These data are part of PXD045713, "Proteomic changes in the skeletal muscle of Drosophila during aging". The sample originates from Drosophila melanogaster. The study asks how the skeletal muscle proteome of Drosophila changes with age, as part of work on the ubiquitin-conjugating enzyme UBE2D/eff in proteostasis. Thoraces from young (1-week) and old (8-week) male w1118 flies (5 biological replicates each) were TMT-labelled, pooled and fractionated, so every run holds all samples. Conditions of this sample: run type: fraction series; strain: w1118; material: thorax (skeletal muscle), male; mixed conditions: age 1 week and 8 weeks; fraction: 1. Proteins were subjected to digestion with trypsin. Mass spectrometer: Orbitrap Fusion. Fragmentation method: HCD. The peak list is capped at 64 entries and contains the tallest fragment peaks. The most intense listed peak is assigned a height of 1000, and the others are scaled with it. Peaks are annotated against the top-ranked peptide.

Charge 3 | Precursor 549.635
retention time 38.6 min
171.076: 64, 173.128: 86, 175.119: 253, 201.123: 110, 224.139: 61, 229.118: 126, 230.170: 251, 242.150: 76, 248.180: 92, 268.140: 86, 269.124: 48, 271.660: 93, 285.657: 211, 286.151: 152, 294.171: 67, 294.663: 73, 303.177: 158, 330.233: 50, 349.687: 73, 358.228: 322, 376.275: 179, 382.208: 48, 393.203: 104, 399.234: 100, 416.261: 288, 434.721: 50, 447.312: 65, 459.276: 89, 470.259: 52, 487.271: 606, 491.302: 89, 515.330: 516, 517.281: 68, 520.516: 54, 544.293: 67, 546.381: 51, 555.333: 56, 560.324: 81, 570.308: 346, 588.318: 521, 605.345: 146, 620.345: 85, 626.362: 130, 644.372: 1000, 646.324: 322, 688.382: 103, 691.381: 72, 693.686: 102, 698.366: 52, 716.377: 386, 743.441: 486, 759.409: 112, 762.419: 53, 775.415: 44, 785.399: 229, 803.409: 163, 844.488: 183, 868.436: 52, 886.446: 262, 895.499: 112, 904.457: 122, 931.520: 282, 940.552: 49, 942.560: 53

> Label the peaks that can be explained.
y5: 644.372
b2: 487.271
b3: 588.318
y4: 515.330
y6: 743.441
b4: 716.377
b3-H2O: 570.308
b1: 358.228
y3: 416.261
y8: 931.520
b6-H2O: 886.446
y1: 175.119
intact tag: 230.170
b5-H2O: 785.399
y7: 844.488
b5: 803.409
y2: 303.177
y2-NH3: 286.151
y5-H2O: 626.362
VE internal: 229.118
b6: 904.457
TV internal: 201.123
a4: 688.382
y3-NH3: 399.234
a2: 459.276
TV-CO internal: 173.128
a3: 560.324
LQ internal: 242.150
EVLQ internal: 470.259
b4-H2O: 698.366
a1: 330.233
a5: 775.415

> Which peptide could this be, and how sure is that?
[TMT6plex]-QETQSTVEVLQR (confidence 0.99)

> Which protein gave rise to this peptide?
Titin (sls, Q9I7U4), residues 16994 to 17005.

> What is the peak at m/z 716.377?
You are looking at b4 at m/z 716.377, which corresponds to the first 4 residues (QETQ), charge 1+.

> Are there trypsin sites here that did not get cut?
No.